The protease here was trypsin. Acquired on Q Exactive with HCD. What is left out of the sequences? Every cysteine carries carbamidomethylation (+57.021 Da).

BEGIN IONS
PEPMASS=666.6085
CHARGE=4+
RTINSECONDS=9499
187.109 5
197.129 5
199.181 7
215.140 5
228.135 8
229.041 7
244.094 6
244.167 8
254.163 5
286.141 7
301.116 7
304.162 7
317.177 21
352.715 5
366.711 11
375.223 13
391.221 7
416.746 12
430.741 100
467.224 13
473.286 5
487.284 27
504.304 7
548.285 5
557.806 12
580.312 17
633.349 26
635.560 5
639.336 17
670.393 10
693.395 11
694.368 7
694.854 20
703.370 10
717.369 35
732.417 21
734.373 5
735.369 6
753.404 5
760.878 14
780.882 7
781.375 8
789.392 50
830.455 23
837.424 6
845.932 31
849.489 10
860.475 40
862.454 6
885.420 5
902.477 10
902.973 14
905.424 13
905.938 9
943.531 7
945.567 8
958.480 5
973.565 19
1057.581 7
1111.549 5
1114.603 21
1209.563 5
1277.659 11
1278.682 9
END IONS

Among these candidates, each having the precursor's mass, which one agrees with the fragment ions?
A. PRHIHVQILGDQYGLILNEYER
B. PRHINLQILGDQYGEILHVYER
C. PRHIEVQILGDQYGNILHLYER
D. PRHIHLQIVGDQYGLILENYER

C
Series b and y, matched ions: 5 for A, 7 for B, 27 for C and 5 for D.

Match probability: 0.99
Ion assignments:
b3-H2O^2	187.109
internal VQ	228.135
internal DQ	244.094
b2	254.163
internal LGD	286.141
internal GDQ	301.116
y2	304.162
b5^2	317.177
b6^2	366.711
b3	391.221
b7^2	430.741
y3	467.224
b8^2	487.284
b4	504.304
y9^2	557.806
y4	580.312
b5	633.349
y10^2	639.336
y11-H2O^2	694.368
y11-NH3^2	694.854
y11^2	703.370
y5	717.369
b6	732.417
y12^2	760.878
y13-NH3^2	780.882
y13^2	789.392
y6	830.455
y14-NH3^2	837.424
y14^2	845.932
b7	860.475
y15^2	902.477
y15^2 13C	902.973
y7	943.531
a8	945.567
b8	973.565
y8	1057.581
y9	1114.603
y10	1277.659